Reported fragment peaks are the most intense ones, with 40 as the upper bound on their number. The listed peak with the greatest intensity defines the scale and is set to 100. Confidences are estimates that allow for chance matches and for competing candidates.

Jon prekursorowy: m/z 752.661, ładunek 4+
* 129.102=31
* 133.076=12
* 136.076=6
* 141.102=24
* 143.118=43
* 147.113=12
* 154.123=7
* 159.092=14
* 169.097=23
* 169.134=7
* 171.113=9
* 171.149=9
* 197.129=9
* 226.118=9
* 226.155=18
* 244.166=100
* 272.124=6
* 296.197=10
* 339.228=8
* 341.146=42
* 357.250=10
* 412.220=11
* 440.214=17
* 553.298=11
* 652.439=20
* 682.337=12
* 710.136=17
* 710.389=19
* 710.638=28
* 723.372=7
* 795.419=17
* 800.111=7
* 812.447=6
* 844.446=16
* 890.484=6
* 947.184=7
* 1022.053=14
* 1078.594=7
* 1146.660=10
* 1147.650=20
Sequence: GLPAGDVLELVQKPHEGPGEM[+15.9949]GKPVVIPK (probable)
Mods: oxidation on M21 | Cleavages seen: 10 of 28 | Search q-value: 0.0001 | Protein: Polypeptide N-acetylgalactosaminyltransferase 1 (Galnt1, O08912) | Position in protein: 41-69
Peak annotations:
y1-H2O	129.102
a2	143.118
y1	147.113
b2	171.113
int(PAG)	226.118
y2-H2O	226.155
y2	244.166
int(GDV)	272.124
int(PVV)	296.197
int(PAGD)	341.146
y3	357.250
int(PAGDV)	440.214
int(PAGDVL)	553.298
y6	652.439
y27^4	710.136
y27^4 13C	710.389
y27^4 13C2	710.638
y22^3	800.111
y16-CH4SO^2	812.447
y16^2	844.446
y25^3	890.484
y19^2	1022.053
y20^2	1078.594

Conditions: This sample is of Mus musculus origin. Proteins were cut into peptides with trypsin. These are HCD spectra.